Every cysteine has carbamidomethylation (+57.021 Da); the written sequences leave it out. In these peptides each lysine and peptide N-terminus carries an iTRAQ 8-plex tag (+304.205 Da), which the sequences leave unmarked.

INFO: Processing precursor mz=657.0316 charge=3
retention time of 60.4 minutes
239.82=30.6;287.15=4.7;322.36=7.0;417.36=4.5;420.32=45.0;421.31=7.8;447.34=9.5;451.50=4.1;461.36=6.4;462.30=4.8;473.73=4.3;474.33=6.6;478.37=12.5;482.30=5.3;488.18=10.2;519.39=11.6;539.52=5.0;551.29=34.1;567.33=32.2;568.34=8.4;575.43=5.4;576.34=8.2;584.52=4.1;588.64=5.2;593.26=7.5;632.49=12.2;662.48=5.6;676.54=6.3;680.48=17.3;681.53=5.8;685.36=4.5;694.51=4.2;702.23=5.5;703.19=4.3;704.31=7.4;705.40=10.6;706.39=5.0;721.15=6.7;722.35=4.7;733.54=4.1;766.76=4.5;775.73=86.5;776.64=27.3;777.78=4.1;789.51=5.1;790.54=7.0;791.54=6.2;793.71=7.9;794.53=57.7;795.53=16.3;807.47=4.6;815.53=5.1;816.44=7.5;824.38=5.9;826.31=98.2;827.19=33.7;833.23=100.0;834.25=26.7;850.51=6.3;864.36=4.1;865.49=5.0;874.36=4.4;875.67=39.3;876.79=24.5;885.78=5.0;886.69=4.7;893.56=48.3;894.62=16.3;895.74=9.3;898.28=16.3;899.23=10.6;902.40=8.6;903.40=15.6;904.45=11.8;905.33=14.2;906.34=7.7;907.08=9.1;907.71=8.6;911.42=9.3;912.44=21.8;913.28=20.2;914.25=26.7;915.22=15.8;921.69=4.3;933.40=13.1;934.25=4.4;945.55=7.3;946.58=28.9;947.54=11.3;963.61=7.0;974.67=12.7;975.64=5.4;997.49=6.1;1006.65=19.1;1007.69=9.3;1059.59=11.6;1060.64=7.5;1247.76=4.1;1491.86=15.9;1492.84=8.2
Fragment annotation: 478.37: y3+ +FRR, 239.82: y3++, 850.51: y6+ +QED, 963.61: y7+ +L, 482.30: y7++, 775.73: y12++, 420.32: b1+ +D, 567.33: b2+ +F, 680.48: b3+ +I, 794.53: b4+ +N, 893.56: b5+ +V, 447.34: b5++, 1006.65: b6+ +I, 1247.76: b8+ +LQ, 1491.86: b10+ +ED, 898.28: b12++ +FR, 461.36: y3-NH3+, 575.43: y4-H2O+, 576.34: y4-NH3+, 704.31: y5-H2O+, 705.40: y5-NH3+, 945.55: y7-H2O+, 1059.59: y8-NH3+, 662.48: b3-H2O+, 551.29: b7-H2O++, 421.31: b1+ iso1, 568.34: b2+ iso1, 681.53: b3+ iso1, 706.39: y5-NH3+ iso1, 795.53: b4+ iso1, 894.62: b5+ iso1, 1007.69: b6+ iso1, 1060.64: y8-NH3+ iso1, 1492.84: b10+ iso1
Rank 1: DFINVILQEDFRR
How sure: almost certain, 99%
Theoretical neutral mass: 1968.0736 Da
Protein: Kalirin (Kalrn, P97924)
Observed mass: 1968.073 Da

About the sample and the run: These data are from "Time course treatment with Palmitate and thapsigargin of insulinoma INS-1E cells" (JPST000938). The sample comes from Rattus rattus. Experimental condition: material: INS-1E insulinoma cells; strain: INS-1E. Digestion enzyme: trypsin. The mass spectrometer used was LTQ Orbitrap Velos, with CID as the fragmentation method. The fragment scans are low resolution (about ±0.5 m/z).